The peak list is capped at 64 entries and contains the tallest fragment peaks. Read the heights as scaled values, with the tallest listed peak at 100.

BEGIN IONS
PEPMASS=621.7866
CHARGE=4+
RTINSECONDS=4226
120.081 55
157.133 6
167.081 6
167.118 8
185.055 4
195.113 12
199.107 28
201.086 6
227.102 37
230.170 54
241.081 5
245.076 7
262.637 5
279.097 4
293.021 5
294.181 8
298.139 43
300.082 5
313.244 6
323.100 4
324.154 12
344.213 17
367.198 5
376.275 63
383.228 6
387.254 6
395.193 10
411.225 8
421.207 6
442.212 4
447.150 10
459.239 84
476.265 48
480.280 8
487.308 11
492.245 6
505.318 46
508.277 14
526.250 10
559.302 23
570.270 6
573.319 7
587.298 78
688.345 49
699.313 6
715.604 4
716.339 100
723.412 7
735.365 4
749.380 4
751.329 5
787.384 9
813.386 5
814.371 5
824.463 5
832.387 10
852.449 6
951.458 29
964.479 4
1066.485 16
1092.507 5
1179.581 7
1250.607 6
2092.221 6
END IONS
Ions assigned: 376.28 (y1) | 505.32 (y2) | 735.37 (y4) | 344.21 (b1) | 459.24 (b2) | 587.30 (b3) | 716.34 (b4) | 813.39 (b5) | 487.31 (y2-H2O) | 951.46 (y6-H3PO4) | 1066.49 (y7-H3PO4) | 1179.58 (y8-H3PO4) | 1250.61 (y9-H3PO4) | 787.38 (y12-H3PO4^2+) | 442.21 (b2-NH3) | 570.27 (b3-NH3) | 699.31 (b4-NH3) | 559.30 (a3) | 688.35 (a4) | 167.12 (int PP-CO) | 195.11 (int PP) | 199.11 (int EP-CO) | 201.09 (int EA) | 227.10 (int EP) | 245.08 (int DE) | 298.14 (int PEA) | 324.15 (int EPP) | 395.19 (int PPEA) | 411.23 (int PEAL) | 421.21 (int EPPP) | 492.25 (int PPPEA) | 508.28 (int PPEAL) | 526.25 (int PEALD) | 120.08 (F immonium) | 230.17 (intact tag)
Leading candidate: (tmt)-NDQEPPPEALDFS(ph)DDEK(tmt), 99%
Precursor error: +1.0 ppm; Intensity explained: 81%; Backbone bonds with an ion: 8 of 16; Protein match: H/ACA ribonucleoprotein complex non-core subunit NAF1 (NAF1, Q96HR8); Protein positions: 303-319; Taxon: Homo sapiens; Measured neutral mass: 2483.117 Da; Order not shown by the fragments: P6-S13

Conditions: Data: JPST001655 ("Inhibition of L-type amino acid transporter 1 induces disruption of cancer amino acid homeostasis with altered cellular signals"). The sample originates from Homo sapiens. Protein cleavage by trypsin. The data come from Q Exactive.